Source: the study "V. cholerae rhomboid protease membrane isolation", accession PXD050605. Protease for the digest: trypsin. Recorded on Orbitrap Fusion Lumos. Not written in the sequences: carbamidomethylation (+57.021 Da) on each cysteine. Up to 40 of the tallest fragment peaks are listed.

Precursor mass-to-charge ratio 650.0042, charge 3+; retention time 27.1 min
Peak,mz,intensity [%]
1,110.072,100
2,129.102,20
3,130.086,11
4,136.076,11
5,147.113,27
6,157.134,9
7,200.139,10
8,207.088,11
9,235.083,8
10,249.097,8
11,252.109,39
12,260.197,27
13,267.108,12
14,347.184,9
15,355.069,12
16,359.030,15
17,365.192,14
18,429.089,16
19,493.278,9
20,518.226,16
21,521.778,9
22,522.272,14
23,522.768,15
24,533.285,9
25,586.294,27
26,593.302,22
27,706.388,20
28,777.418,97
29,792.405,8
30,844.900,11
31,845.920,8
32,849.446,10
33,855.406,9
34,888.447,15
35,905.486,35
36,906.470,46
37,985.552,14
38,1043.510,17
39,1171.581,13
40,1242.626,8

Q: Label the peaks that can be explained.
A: H immonium at 110.072; y1-H2O at 129.102; y1-NH3 at 130.086; y1 at 147.113; b2-NH3 at 235.083; int HE-H2O at 249.097; b2 at 252.109; y2 at 260.197; int HE at 267.108; b3-H2O at 347.184; b3 at 365.192; int PFSGE at 518.226; b9++ at 521.778; y9++ at 522.272; y5 at 533.285; b10++ at 586.294; b5 at 593.302; b6 at 706.388; b7 at 777.418; y14++ at 792.405; b15++ at 844.900; b8-NH3 at 888.447; b8 at 905.486; y8 at 906.470; y9 at 1043.510; b10 at 1171.581; y11 at 1242.626

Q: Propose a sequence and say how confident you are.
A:
1. HNLIDIAQHEPFSGEIK	99%

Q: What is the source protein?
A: DUF3634 domain-containing protein (VC_1480, Q9KS03), residues 50 to 66.

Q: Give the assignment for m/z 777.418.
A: The m/z 777.418 peak is b7, meaning the first 7 residues (HNLIDIA), charge 1+.

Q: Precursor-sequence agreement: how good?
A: Calculated m/z 650.0023 implies an error of +2.9 ppm.

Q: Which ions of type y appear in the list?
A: y1, y2, y5, y8, y9, y11 and y14.